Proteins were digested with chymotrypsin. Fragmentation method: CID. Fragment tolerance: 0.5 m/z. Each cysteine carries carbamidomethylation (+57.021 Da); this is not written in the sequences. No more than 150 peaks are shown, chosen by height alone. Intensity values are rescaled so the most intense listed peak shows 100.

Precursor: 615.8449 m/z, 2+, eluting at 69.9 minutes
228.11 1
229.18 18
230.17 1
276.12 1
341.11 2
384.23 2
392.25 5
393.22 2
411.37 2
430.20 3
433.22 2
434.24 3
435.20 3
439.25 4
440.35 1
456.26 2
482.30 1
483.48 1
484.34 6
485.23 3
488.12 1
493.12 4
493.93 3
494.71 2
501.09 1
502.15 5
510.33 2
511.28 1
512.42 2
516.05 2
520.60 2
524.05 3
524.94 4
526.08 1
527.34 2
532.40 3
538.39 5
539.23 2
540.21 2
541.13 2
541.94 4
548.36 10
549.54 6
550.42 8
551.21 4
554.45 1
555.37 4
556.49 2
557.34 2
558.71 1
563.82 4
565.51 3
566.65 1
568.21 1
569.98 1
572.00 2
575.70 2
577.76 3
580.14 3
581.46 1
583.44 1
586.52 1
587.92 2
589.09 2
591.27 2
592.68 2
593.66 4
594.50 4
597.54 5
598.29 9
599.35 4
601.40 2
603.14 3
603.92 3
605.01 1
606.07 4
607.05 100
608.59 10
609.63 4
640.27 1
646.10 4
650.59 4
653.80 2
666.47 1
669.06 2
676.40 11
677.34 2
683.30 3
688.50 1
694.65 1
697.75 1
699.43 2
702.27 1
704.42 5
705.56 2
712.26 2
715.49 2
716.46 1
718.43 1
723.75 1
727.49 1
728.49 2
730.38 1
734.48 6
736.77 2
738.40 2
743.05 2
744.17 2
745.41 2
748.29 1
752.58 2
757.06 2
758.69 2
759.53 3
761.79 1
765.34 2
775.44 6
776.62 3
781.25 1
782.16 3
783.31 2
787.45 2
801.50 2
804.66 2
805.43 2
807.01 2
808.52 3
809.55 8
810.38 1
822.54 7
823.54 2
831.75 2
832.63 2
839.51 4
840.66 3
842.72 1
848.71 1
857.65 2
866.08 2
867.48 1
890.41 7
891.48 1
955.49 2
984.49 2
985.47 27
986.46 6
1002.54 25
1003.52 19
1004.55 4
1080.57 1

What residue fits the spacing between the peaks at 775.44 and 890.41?
The match is aspartate (D): gap 114.97, residue mass 115.03.

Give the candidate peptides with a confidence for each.
QVLDVQRYPL (near certain)

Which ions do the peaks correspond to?
229.18 y2+, 392.25 y3+, 548.36 y4+, 676.40 y5+, 775.44 y6+, 890.41 y7+, 456.26 b4+, 555.37 b5+, 683.30 b6+, 839.51 b7+, 1002.54 b8+, 439.25 b4-NH3+, 538.39 b5-NH3+, 822.54 b7-NH3+, 984.49 b8-H2O+, 985.47 b8-NH3+ or y8-H2O+, 607.05 precursor-H2O++, 393.22 y3+ isotope, 440.35 b4-NH3+ isotope, 539.23 b5-NH3+ isotope, 556.49 b5+ isotope, 677.34 y5+ isotope, 776.62 y6+ isotope, 823.54 b7-NH3+ isotope, 840.66 b7+ isotope, 891.48 y7+ isotope

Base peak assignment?
The ion at m/z 607.05 is precursor-H2O++, corresponding to the whole peptide after loss of water.

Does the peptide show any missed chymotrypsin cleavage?
1, on the C-terminal side of L3.

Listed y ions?
y2, y3, y4, y5, y6 and y7.

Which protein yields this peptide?
Beta-1,4-galactosyltransferase 1 (B4GALT1, P15291), residues 377 to 386.